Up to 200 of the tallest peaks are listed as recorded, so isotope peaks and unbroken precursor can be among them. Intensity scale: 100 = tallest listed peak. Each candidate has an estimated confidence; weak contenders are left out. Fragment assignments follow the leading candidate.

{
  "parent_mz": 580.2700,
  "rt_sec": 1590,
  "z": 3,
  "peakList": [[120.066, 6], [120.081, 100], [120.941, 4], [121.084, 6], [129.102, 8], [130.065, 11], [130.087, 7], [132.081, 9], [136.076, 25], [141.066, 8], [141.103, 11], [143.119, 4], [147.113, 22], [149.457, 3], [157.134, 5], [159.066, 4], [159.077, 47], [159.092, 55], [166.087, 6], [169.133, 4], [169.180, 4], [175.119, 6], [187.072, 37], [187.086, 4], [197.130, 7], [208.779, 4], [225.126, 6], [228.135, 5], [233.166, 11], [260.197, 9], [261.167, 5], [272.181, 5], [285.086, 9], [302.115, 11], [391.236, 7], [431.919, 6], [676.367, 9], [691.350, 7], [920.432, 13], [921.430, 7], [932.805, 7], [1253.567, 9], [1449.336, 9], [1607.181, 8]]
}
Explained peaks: 120.081: immonium F, 121.084: immonium F 13C, 129.102: y1-H2O, 130.087: y1-NH3, 136.076: immonium Y, 147.113: y1, 159.077: a2, 159.092: immonium W, 187.072: b2, 260.197: y2, 302.115: internal WD, 391.236: y3, 920.432: y7, 921.430: y7 13C, 1253.567: y10
Possible identities:
- DALWDAFNDYHMIK: near certain, 99%
PTMs: none
Calculated mass: 1737.7821 Da
Matched intensity: 66%
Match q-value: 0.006
Neutral mass: 1737.788 Da
Order taken from the database: D1-A2, L3-W4, D5-F7, N8-H11

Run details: Cleaved with trypsin. Mass spectrometer used: Q Exactive.